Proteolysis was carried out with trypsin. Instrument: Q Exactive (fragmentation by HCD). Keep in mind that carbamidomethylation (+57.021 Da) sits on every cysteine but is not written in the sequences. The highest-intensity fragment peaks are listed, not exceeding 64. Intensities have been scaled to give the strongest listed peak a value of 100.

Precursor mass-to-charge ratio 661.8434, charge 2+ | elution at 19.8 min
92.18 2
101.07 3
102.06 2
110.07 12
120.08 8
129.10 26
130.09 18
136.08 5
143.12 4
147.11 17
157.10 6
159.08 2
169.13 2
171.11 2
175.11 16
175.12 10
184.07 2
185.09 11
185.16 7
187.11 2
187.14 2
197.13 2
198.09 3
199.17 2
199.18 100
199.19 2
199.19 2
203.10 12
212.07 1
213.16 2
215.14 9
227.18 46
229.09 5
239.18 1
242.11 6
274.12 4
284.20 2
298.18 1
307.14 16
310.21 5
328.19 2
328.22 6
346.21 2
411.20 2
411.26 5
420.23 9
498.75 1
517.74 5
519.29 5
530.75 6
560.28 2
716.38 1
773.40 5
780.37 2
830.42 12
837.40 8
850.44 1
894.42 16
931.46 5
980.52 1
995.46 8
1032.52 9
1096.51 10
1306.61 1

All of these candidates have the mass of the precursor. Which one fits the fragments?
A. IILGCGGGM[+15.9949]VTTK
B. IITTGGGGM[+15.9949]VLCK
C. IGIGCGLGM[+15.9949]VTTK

B
Totals of matched b and y ions: 3 for A, 11 for B and 3 for C.

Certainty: 99%
What each peak is: 147.11 = y1, 307.14 = y2, 420.23 = y3, 519.29 = y4, 780.37 = y7, 837.40 = y8, 894.42 = y9, 995.46 = y10, 1096.51 = y11, 227.18 = b2, 328.22 = b3, 129.10 = y1-H2O, 130.09 = y1-NH3, 716.38 = y7-CH4SO, 773.40 = y8-CH4SO, 830.42 = y9-CH4SO, 931.46 = y10-CH4SO, 1032.52 = y11-CH4SO, 310.21 = b3-H2O, 411.26 = b4-H2O, 199.18 = a2, 159.08 = internal TG, 175.11 = internal TT-CO, 185.09 = internal TT-H2O, 185.16 = internal VL-CO, 187.14 = internal IT-CO, 197.13 = internal IT-H2O, 203.10 = internal TT, 213.16 = internal VL, 215.14 = internal IT, 229.09 = internal GGGG, 274.12 = internal LC